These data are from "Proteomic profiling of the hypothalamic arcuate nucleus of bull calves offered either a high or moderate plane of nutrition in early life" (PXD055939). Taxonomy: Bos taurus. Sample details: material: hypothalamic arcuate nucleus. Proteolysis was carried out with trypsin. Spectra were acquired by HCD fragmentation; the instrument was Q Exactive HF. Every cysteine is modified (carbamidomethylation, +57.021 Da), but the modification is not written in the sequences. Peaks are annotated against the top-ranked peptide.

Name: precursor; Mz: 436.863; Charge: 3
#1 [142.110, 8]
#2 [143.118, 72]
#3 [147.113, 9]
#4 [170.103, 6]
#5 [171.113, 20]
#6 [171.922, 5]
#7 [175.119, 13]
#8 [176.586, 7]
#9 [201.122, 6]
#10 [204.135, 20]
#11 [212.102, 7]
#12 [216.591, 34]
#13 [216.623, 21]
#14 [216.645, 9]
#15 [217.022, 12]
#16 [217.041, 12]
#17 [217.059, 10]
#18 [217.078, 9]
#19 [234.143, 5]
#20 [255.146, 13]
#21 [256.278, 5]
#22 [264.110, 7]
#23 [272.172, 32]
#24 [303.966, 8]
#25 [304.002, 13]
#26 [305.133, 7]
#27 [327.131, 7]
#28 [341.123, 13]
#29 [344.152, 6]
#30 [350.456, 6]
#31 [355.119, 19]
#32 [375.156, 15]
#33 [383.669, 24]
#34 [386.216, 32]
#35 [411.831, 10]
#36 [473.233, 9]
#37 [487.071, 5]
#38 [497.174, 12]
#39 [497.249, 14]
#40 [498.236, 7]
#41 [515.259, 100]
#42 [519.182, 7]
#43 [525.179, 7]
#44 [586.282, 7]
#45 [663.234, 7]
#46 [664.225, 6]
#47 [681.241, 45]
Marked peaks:
y1: 175.119
internal-PN: 212.102
y2-NH3: 255.146
y2: 272.172
internal-PND: 327.131
b6^2+: 341.123
b3: 355.119
y3: 386.216
y4-H2O: 497.249
y4-NH3: 498.236
y4: 515.259
b6-H2O: 663.234
b6: 681.241
Rank 1: GCHPNDIENPR 99%
Modified residues: only the fixed ones
Monoisotopic mass: 1307.5677 Da
Explained intensity: 42%
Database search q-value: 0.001
Protein match: Integrin beta-1 (ITGB1, P53712)
Residues: 74-84
Taxon: Bos taurus
Observed mass: 1307.567 Da
Stretches of unproven order: G1-H3, P4-D6